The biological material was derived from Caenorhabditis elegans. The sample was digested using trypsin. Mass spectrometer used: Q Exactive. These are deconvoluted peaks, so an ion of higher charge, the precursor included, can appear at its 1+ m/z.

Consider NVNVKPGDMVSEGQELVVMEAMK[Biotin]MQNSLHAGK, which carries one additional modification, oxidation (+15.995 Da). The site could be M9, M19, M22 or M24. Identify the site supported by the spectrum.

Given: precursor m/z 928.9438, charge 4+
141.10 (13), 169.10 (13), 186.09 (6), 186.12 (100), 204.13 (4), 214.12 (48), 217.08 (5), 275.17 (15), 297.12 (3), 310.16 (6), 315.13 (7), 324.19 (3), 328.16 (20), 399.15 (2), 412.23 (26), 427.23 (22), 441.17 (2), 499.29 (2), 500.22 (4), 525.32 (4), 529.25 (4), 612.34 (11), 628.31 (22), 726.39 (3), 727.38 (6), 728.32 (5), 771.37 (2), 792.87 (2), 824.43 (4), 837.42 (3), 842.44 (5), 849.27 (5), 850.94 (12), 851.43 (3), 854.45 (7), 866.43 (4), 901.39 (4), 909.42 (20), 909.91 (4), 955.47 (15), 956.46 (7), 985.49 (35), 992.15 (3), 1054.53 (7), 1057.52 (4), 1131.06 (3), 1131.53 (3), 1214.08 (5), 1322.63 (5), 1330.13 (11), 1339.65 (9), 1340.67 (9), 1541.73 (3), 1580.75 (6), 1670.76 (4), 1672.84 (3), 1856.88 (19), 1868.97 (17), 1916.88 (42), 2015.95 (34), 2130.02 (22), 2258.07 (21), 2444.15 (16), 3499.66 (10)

Judged by y(12)^2 at 771.37, y(12) at 1541.73 and y(13) at 1670.76, the fit is to M19 and not to M22. A fit to y(9) at 985.49, y(10) at 1339.65 and y(13) at 1670.76 is obtained with M19 and not with M24. The evidence from y(15) at 1916.88, y(16) at 2015.95 and y(18) at 2258.07 fits M19 and not M9. The position is M19, as in NVNVKPGDMVSEGQELVVM[Oxidation]EAMK[Biotin]MQNSLHAGK.

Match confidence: 90%
Matched peaks: 186.12 is a(2), 214.12 is b(2), 1916.88 is y(15), 985.49 is y(9), 2015.95 is y(16), 412.23 is y(4), 427.23 is b(4), 2258.07 is y(18), 909.42 is y(14)^2, 328.16 is b(3), 1856.88 is p^2, 955.47 is b(9), 275.17 is y(3), 1330.13 is y(22)^2, 612.34 is y(6), 3499.66 is y(30), 1340.67 is y(10) M+1, 1339.65 is y(10), 854.45 is y(8), 315.13 is internal EGQ, 1054.53 is b(10), 186.09 is internal GQ, 728.32 is internal K[Biotin]MQN, 1322.63 is y(10)-17, 217.08 is internal SE, 500.22 is internal PGDMV, 525.32 is y(5), 1670.76 is y(13), 204.13 is y(2), 824.43 is b(8), 1541.73 is y(12), 297.12 is internal EGQ-18, 837.42 is y(8)-17, 726.39 is y(7), 792.87 is b(15)^2, 771.37 is y(12)^2